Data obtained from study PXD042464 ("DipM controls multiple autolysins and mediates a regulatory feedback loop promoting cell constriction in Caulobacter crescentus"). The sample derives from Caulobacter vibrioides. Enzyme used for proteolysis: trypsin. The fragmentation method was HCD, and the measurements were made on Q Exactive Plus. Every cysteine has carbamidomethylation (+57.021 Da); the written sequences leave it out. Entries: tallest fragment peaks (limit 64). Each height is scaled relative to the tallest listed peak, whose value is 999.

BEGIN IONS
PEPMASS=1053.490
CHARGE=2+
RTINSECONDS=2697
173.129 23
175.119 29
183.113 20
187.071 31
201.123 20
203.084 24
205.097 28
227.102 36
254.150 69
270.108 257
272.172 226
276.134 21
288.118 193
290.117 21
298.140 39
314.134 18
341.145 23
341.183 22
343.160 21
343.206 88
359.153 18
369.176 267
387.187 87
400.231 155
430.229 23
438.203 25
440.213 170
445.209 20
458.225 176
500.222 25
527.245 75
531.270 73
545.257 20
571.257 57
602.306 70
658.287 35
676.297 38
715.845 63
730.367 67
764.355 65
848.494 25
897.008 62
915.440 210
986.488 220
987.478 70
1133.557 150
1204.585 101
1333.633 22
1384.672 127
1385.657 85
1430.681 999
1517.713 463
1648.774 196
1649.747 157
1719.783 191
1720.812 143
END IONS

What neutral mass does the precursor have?
The m/z less the proton mass (1.00728), all multiplied by 2, is 2104.965 Da.

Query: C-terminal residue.
Arginine (R).

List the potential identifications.
  DATVAMSPEAFAGQQAMGAPR, probability 99%

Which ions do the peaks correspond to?
1430.68 [y14], 1517.71 [y15], 369.18 [b4-H2O], 270.11 [b3-H2O], 272.17 [y2], 986.49 [y10], 915.44 [y9], 1648.77 [y16], 288.12 [b3], 1719.78 [y17], 458.23 [b5], 440.21 [b5-H2O], 400.23 [y4], 1133.56 [y11], 1204.59 [y12], 343.21 [y3], 387.19 [b4], 531.27 [y5], 602.31 [y6], 987.48 [y20-NH3^2], 730.37 [y7], 715.85 [y14^2], 571.26 [b6-H2O], 298.14 [internal PEA], 676.30 [b7], 227.10 [internal PE], 658.29 [b7-H2O], 187.07 [b2], 175.12 [y1], 203.08 [internal AM], 430.23 [a5], 173.13 [internal TV-CO], 1333.63 [y13], 290.12 [internal AMS], 276.13 [internal FAG], 183.11 [internal TV-H2O], 445.21 [internal PEAF], 201.12 [internal TV], 314.13 [internal SPE]

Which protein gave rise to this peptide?
Alpha/beta hydrolase family protein (CCNA_02313, A0A0H3CAD2), residues 186 to 206.

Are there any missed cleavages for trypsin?
No.